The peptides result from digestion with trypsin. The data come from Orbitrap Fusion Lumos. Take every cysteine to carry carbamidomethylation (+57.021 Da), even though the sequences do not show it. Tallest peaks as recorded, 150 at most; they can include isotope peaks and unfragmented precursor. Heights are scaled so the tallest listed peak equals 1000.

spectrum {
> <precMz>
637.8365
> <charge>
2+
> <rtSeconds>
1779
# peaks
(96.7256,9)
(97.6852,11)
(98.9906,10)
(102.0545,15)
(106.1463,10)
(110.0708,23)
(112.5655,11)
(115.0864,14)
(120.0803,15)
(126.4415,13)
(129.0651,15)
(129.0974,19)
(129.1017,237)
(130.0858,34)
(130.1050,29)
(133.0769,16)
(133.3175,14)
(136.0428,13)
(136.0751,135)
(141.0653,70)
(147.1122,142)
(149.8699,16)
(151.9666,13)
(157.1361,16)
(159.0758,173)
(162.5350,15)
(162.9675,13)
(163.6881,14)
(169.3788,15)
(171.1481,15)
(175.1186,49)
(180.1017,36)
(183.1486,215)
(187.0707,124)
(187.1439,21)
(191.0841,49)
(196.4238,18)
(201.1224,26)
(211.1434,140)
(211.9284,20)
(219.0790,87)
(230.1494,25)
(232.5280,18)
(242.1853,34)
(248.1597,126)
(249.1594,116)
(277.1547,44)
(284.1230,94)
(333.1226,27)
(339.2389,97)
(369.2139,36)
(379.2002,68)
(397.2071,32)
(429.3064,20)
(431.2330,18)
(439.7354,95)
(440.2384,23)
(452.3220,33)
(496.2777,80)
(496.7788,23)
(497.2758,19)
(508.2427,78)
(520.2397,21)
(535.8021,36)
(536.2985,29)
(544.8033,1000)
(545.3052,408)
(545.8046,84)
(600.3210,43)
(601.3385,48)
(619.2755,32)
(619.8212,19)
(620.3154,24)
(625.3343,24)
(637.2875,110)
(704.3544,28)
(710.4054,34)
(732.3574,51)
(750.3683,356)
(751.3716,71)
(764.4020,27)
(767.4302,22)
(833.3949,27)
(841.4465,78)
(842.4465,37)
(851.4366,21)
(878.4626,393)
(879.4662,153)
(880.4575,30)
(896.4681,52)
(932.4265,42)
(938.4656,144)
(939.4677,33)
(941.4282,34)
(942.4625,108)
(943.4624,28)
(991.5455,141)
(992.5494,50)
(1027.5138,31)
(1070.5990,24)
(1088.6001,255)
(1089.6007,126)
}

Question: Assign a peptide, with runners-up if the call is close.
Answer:
#1 GEPLKLEEMTK (prob. 99%)

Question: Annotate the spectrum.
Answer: 102.0545 imm(E) | 129.1017 y1-H2O | 130.0858 y1-NH3 | 130.1050 y1-H2O M+1 | 147.1122 y1 | 159.0758 a2 | 183.1486 int. PL-CO | 187.0707 b2 | 211.1434 int. PL | 230.1494 y2-H2O | 242.1853 int. LK | 248.1597 y2 | 284.1230 b3 | 339.2389 int. PLK | 369.2139 a4 | 379.2002 y3 | 397.2071 b4 | 439.7354 y7++ | 440.2384 y7++ M+1 | 452.3220 int. PLKL | 496.2777 y8++ | 496.7788 y8++ M+1 | 497.2758 y8++ M+2 | 508.2427 y4 | 535.8021 y9-H2O++ | 536.2985 y9-H2O++ M+1 | 544.8033 y9++ | 545.3052 y9++ M+1 | 545.8046 y9++ M+2 | 600.3210 y10-H2O++ | 619.2755 y5-H2O | 710.4054 int. PLKLEE | 732.3574 y6-H2O | 750.3683 y6 | 751.3716 y6 M+1 | 767.4302 b7 | 878.4626 y7 | 879.4662 y7 M+1 | 896.4681 b8 | 991.5455 y8 | 992.5494 y8 M+1 | 1027.5138 b9 | 1088.6001 y9 | 1089.6007 y9 M+1